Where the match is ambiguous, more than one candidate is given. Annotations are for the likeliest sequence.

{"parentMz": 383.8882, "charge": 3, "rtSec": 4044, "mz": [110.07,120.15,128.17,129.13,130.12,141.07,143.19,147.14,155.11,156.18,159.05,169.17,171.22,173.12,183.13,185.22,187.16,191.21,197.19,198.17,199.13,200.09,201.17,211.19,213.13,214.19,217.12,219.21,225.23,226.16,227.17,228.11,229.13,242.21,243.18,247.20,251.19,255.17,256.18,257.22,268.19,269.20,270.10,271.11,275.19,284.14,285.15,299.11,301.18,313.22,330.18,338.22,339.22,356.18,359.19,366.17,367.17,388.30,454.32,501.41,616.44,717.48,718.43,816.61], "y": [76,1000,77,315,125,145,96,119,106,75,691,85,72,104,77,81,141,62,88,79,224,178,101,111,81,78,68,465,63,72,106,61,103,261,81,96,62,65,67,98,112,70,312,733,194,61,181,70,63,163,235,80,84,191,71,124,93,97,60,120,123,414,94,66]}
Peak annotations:
immonium F 120.15
y1-H2O 129.13
y1 147.14
a2 159.05
b2-H2O 169.17
b2 187.16
y4^2 251.19
y2-H2O 257.22
y2 275.19
y6^2 359.19
y3 388.30
y4 501.41
y5 616.44
y6 717.48
y6 M+1 718.43
y7 816.61
Putative peptide: DAFVTDLLKK
Confidence in the match: almost certain
Mods: none | Calculated monoisotopic mass: 1148.6441 Da | Mass error: -1.2 ppm | Backbone bonds with an ion: 8 of 9 | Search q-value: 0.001

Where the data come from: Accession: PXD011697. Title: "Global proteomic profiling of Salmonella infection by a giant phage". Source organism: Salmonella phage SPN3US. Sample conditions: material: cells; medium: M9CA medium with glucose. The enzyme used for digestion was trypsin. Source instrument: Orbitrap Fusion Lumos. Fragments were measured at unit resolution, so match them within 0.5 m/z.